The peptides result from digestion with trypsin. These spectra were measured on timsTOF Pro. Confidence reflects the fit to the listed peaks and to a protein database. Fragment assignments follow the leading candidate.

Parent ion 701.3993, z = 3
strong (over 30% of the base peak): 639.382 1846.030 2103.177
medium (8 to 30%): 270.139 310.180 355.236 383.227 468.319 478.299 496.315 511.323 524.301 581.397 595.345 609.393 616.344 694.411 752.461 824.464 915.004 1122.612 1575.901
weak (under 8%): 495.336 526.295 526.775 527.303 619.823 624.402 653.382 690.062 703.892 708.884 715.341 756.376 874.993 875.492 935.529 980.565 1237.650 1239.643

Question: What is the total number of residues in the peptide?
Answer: 20 residues.

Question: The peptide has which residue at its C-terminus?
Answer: Lysine, K.

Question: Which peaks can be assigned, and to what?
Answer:
- 310.180: y2+
- 524.301: y4+
- 595.345: y5+
- 694.411: y6+
- 1122.612: y10+
- 1237.650: y11+
- 824.464: y15++
- 874.993: y16++
- 1846.030: y17+
- 526.295: b6+
- 639.382: b7+
- 752.461: b8+
- 980.565: b10+
- 915.004: y17-NH3++
- 383.227: PTAL internal
- 496.315: PTALL internal
- 609.393: PTALLL internal
- 875.492: y16++ isotope

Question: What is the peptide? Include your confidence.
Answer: GAKPTALLLDADNKVATLYK (prob. 99%)

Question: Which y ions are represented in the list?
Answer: y2, y4, y5, y6, y10, y11, y15, y16 and y17.

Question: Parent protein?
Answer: Thiol-disulfide isomerase and thioredoxin (CCNA_00220, A0A0H3C425), residues 112 to 131.